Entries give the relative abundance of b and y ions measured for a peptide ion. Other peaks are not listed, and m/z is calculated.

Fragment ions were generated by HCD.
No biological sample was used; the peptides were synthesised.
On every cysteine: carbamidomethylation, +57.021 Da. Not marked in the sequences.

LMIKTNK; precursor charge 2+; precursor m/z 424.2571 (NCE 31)
(147.113,72) y1,(245.132,33) b2,(261.156,15) y2,(302.195,12) y5++,(362.203,54) y3,(367.715,25) y6++,(490.298,38) y4,(587.359,12) b5,(603.382,100) y5,(734.423,55) y6

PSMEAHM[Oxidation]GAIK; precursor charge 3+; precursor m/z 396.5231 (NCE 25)
(147.113,32) y1,(185.092,15) b2,(260.197,7) y2,(327.139,22) b6++,(336.679,7) y6++,(372.197,14) y7++,(388.255,10) y4,(400.657,9) b7++,(429.168,16) b8++,(436.718,15) y8++
(445.175,6) b4,(464.686,33) b9++,(502.239,40) y9++,(516.212,4) b5,(535.291,20) y5,(545.755,100) y10++,(672.350,11) y6,(743.387,11) y7,(872.429,15) y8,(928.365,6) b9

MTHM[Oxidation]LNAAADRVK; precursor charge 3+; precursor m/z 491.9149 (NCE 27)
(147.113,10) y1,(201.645,9) y3++,(233.095,10) b2,(294.677,13) y5++,(330.195,21) y6++,(365.714,10) y7++,(370.154,5) b3,(372.662,20) b6++,(402.282,7) y3,(408.181,24) b7++
(422.735,6) y8++,(443.699,6) b8++,(479.277,4) y9++,(517.190,6) b4,(517.309,25) y4,(552.795,13) y10++,(588.346,100) y5,(614.782,4) b11++,(621.325,40) y11++,(630.274,10) b5
(659.383,50) y6,(664.316,8) b12++,(671.848,26) y12++,(730.421,20) y7,(744.317,9) b6,(815.354,22) b7,(844.464,4) y8,(886.391,4) b8,(957.548,3) y9,(1072.455,1) b10
(1104.583,2) y10

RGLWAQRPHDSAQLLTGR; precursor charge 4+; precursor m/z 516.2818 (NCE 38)
(175.119,31) y1,(223.640,2) y4++,(232.140,13) y2,(257.150,2) b4++,(327.214,12) b3,(333.188,77) y3,(368.205,10) b9+++,(406.548,43) b10+++,(434.749,17) b7++,(435.558,39) b11+++
(446.272,100) y4,(459.237,11) b12+++,(483.275,9) b8++,(501.924,5) b13+++,(513.293,10) b4,(517.278,2) y14+++,(551.805,23) b9++,(559.356,65) y5,(579.304,1) y15+++,(584.330,6) b5
(609.318,64) b10++,(652.834,34) b11++,(675.865,3) y12++,(687.415,17) y6,(688.353,41) b12++,(712.389,5) b6,(739.895,2) y13++,(752.382,48) b13++,(758.452,4) y7,(808.924,4) b14++
(845.484,2) y8,(868.490,4) b7